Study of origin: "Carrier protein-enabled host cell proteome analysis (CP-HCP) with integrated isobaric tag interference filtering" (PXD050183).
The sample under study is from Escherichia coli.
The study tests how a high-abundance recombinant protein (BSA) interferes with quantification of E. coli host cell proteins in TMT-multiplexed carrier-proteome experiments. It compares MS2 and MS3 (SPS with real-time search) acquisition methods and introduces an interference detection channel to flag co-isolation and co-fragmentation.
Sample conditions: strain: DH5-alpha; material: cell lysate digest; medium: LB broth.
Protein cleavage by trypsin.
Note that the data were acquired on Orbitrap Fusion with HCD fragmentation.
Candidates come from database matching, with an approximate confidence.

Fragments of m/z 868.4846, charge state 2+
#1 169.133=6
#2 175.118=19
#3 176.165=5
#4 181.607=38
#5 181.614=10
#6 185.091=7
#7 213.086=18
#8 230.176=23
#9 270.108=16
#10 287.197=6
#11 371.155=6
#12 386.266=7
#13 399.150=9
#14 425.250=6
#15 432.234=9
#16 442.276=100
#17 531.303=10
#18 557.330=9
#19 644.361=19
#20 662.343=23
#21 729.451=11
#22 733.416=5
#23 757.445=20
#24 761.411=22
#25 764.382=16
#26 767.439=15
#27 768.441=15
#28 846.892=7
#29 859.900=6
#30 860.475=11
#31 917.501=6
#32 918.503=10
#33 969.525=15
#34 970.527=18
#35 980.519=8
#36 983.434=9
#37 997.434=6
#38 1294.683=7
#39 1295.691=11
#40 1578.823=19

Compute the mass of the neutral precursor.
It comes to 1734.955 Da, via (m/z − 1.00728) × 2.

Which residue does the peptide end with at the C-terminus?
Arginine, R.

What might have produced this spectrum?
[+229.1629]-GVGNSIPDIPDPVAR - 99%

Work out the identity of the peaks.
* 442.276 = y4+
* 757.445 = b6+
* 644.361 = b5+
* 175.118 = y1+
* 767.439 = y7+
* 969.525 = b8+
* 729.451 = a6+
* 557.330 = b4+
* 386.266 = b2+
* 1294.683 = b11+
* 287.197 = b1+
* 425.250 = y4-NH3+

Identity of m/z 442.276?
mz=442.276; ion=y4+; description=the last 4 residues (PVAR), charge 1+

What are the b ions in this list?
b1, b2, b4, b5, b6, b8 and b11.

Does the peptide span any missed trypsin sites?
Missed sites: 0.

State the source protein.
Maltose operon periplasmic protein (malM, P03841), residues 184 to 198.